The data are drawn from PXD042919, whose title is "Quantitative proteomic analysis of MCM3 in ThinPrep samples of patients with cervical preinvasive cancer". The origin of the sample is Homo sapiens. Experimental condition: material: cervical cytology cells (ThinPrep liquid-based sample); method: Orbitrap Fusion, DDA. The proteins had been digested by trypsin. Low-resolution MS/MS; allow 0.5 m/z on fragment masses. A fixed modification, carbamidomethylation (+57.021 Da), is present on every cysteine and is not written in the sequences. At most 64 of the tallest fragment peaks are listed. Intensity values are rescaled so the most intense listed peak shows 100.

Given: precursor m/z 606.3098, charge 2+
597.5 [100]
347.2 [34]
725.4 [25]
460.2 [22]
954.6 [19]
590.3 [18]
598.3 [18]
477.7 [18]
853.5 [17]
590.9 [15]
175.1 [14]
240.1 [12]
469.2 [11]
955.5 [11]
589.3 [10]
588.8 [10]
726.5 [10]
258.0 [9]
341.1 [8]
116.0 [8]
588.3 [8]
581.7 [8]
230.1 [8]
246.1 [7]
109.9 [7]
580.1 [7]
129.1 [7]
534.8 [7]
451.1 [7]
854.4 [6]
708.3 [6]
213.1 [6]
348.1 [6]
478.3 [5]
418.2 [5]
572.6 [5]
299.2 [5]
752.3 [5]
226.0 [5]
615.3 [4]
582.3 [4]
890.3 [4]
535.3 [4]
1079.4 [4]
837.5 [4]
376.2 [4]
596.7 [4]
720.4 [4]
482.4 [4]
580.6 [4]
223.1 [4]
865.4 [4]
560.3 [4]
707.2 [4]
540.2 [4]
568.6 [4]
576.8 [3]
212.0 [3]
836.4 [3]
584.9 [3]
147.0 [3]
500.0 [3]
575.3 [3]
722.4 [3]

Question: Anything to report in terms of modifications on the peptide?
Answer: Yes, modified as follows: methylation on E1.

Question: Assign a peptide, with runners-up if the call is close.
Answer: E(me)NTQQHITAR
Confidence: strong

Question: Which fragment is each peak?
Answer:
  116.0 a1
  175.1 y1
  230.1 a2
  240.1 b2-18
  246.1 y2
  258.0 b2
  299.2 y5^2
  341.1 b3-18
  347.2 y3
  460.2 y4
  469.2 b4-18
  477.7 y8^2
  534.8 y9^2
  597.5 precursor-18^2
  615.3 b5
  708.3 y6-17
  725.4 y6
  726.5 y6 isotope
  752.3 b6
  836.4 y7-17
  853.5 y7
  854.4 y7 isotope
  865.4 b7
  954.6 y8
  955.5 y8 isotope

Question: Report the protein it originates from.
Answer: Cathepsin G (CTSG, P08311), residues 83 to 92.

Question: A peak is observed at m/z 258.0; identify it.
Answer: Identity of m/z 258.0: b2 - the first 2 residues (EN), charge 1+.

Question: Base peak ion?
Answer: The peak at m/z 597.5 comes from precursor-18^2, that is, the whole peptide after loss of water.

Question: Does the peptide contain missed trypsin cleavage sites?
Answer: No site was missed.